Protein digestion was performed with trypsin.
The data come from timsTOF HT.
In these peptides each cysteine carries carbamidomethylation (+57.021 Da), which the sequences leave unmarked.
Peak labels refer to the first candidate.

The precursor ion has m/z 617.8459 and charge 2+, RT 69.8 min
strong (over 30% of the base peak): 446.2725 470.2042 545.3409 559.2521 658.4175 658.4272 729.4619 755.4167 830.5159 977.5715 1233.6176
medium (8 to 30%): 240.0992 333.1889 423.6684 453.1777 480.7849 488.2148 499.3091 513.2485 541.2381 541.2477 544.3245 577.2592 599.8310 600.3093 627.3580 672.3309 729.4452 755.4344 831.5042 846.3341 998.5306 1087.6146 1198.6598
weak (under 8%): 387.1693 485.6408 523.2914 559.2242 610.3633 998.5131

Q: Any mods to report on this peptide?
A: No reportable modification.

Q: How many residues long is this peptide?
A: A total of 11 residues.

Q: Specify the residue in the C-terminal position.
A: R, that is, arginine.

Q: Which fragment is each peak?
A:
* 333.19 = y3 +ASR
* 446.27 = y4 +L
* 545.34 = y5 +V
* 658.43 = y6 +L
* 729.46 = y7 +A
* 830.52 = y8 +T
* 977.57 = y9 +F
* 577.26 = b5
* 480.78 = y9-NH3^2+
* 1087.61 = y10-H2O
* 544.32 = y10-H2O^2+
* 240.10 = b2-H2O
* 387.17 = b3-H2O
* 488.21 = b4-H2O
* 559.25 = b5-H2O
* 672.33 = b6-H2O

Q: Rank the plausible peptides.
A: EQFTALVLASR
ID confidence: very high